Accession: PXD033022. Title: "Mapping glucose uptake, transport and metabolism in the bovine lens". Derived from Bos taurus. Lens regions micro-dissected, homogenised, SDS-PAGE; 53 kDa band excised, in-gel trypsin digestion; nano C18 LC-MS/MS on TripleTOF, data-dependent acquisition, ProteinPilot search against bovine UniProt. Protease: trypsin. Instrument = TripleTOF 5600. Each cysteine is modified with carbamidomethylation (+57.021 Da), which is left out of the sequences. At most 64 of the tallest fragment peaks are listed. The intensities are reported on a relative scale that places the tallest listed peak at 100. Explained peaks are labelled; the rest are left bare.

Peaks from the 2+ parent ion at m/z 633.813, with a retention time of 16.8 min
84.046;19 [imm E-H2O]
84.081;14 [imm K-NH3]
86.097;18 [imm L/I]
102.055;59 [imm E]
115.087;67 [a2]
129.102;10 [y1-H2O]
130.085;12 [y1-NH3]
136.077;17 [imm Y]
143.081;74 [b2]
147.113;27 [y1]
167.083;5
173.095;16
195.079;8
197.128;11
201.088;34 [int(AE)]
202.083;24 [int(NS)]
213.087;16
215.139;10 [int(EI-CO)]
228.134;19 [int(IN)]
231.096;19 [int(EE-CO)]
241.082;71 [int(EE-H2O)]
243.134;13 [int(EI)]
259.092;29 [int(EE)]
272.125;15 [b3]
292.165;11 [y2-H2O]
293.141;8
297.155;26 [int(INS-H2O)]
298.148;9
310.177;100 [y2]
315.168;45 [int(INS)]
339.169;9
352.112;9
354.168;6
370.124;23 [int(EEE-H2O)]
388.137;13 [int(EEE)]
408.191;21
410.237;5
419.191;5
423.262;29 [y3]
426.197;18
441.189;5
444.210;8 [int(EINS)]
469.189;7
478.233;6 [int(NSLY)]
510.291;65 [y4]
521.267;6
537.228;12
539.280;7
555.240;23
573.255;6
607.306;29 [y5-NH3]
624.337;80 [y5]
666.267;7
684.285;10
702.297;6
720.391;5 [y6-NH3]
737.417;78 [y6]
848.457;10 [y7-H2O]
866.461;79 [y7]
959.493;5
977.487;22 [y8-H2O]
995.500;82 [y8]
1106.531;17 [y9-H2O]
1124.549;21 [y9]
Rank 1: AAEEEINSLYK
Certainty: very high
Mods: none
Calculated mass: 1265.6139 Da
Intensity explained: 84%
Backbone bonds with an ion: 9 of 10
Protein's organism: Bos taurus